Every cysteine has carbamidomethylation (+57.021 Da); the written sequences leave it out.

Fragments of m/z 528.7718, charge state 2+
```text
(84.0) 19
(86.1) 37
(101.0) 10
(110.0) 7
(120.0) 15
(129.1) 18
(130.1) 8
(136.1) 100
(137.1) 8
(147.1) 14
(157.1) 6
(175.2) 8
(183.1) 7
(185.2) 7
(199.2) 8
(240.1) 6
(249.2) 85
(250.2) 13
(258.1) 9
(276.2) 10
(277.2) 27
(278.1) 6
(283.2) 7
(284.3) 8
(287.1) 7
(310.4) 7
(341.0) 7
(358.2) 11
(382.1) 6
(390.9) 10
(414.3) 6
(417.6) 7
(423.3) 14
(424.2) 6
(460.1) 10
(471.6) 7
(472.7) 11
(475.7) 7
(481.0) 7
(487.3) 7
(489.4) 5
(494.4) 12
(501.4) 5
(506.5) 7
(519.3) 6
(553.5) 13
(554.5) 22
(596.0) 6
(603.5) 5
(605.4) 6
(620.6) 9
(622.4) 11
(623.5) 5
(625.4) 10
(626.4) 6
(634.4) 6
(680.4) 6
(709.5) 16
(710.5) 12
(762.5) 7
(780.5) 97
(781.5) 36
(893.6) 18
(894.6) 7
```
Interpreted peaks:
  86.1 Imm-L/I
  120.0 Imm-F
  129.1 y1-H2O
  147.1 y1
  249.2 a2
  276.2 y2
  277.2 b2
  390.9 y7++
  423.3 y3
  494.4 y4
  605.4 y5-NH3
  622.4 y5
  623.5 y5 M+1
  634.4 b6
  709.5 y6
  762.5 y7-H2O
  780.5 y7
  893.6 y8
  894.6 y8 M+1
Candidates, best first:
1. YLASQAFEK - almost certain, 99%
PTMs: none; Formula: C49H73N11O15; Monoisotopic mass: 1055.5288 Da; Matched intensity: 46%; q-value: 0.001; From protein: Poly(ADP-ribose) polymerase and DNA-Ligase Zn-finger region domain-containing protein (TGME49_293510, A0A125YUF2); Residues: 181-189; Taxon: Toxoplasma gondii; Observed mass: 1055.529 Da; Residues whose order the peaks leave open: none

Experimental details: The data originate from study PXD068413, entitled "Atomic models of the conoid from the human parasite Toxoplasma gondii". Organism(s): Toxoplasma gondii. Digestion of the proteins employed trypsin. Which instrument? Orbitrap Eclipse. Fragment masses are of low resolution, good to about 0.5 m/z.